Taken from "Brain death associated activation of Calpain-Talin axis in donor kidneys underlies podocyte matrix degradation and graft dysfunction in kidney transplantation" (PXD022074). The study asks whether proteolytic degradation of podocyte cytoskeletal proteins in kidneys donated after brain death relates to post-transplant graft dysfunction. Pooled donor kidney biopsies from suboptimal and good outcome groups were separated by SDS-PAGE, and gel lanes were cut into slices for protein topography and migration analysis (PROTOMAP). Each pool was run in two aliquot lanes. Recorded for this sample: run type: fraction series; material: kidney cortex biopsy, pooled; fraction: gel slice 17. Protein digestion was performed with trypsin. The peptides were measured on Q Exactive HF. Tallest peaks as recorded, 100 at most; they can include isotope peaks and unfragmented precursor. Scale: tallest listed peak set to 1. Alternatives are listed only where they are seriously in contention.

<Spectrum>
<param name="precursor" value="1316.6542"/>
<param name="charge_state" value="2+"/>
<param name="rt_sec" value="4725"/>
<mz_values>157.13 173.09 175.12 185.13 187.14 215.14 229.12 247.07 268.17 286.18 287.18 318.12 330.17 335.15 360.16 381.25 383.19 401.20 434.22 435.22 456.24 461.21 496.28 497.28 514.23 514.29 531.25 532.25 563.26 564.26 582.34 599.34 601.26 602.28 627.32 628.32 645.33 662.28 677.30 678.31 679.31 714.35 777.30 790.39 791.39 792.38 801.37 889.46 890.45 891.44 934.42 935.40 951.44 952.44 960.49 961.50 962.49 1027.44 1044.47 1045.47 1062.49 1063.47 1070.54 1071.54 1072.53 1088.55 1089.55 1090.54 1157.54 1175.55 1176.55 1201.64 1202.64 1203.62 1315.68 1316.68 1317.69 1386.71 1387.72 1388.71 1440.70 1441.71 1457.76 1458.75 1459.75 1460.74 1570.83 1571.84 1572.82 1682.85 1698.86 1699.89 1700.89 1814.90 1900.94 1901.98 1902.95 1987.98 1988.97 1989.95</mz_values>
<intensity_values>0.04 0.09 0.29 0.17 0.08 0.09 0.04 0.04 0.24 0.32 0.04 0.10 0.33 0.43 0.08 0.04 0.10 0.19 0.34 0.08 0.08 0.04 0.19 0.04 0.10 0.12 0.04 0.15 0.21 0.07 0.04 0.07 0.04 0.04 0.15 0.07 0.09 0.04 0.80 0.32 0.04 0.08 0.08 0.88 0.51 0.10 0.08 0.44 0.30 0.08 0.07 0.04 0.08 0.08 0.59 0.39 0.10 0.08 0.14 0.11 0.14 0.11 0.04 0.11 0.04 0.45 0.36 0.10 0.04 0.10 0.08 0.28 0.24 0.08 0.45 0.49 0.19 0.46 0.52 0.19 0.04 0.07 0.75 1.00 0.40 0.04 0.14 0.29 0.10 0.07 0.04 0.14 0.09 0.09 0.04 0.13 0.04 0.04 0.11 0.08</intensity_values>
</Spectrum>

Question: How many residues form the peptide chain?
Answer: The peptide has 24 residues.

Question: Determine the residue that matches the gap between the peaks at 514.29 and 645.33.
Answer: The spacing of 131.04 matches methionine (M), whose residue mass is 131.04.

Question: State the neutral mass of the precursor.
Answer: 2631.294 Da, found by subtracting 1.00728 from the m/z and multiplying the difference by 2.

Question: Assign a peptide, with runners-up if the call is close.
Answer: IATLDMSSDQIAANLQAVINEVC[Carbamidomethyl]R
Estimated probability: 99%

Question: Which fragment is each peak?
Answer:
157.13 → a2
173.09 → int. AT
175.12 → y1
185.13 → b2
187.14 → int. TL-CO
215.14 → int. TL
229.12 → int. LD
247.07 → int. DM
268.17 → b3-H2O
286.18 → b3
287.18 → b3 isotope
318.12 → y2-NH3
330.17 → int. TLD
335.15 → y2
360.16 → int. LDM
381.25 → b4-H2O
401.20 → int. ATLD
434.22 → y3
435.22 → y3 isotope
456.24 → int. VINE
461.21 → int. TLDM
496.28 → b5-H2O
497.28 → b5-H2O isotope
514.29 → b5
563.26 → y4
564.26 → y4 isotope
627.32 → b6-H2O
628.32 → b6-H2O isotope
645.33 → b6
677.30 → y5
678.31 → y5 isotope
679.31 → y5 2nd isotope
714.35 → b7-H2O
790.39 → y6
791.39 → y6 isotope
889.46 → y7
890.45 → y7 isotope
934.42 → b9
960.49 → y8
961.50 → y8 isotope
1044.47 → b10-H2O
1045.47 → b10-H2O isotope
1070.54 → y9-H2O
1088.55 → y9
1089.55 → y9 isotope
1157.54 → b11-H2O
1201.64 → y10
1202.64 → y10 isotope
1386.71 → y12
1387.72 → y12 isotope
1388.71 → y12 2nd isotope
1457.76 → y13
1458.75 → y13 isotope
1459.75 → y13 2nd isotope
1570.83 → y14
1900.94 → y17
1987.98 → y18

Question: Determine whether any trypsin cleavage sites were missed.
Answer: No site was missed.

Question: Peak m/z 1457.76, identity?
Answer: Ion: y13. m/z: 1457.76. Corresponds to the last 13 residues (AANLQAVINEVCR), charge 1+.

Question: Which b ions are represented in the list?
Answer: b2, b3, b5, b6 and b9.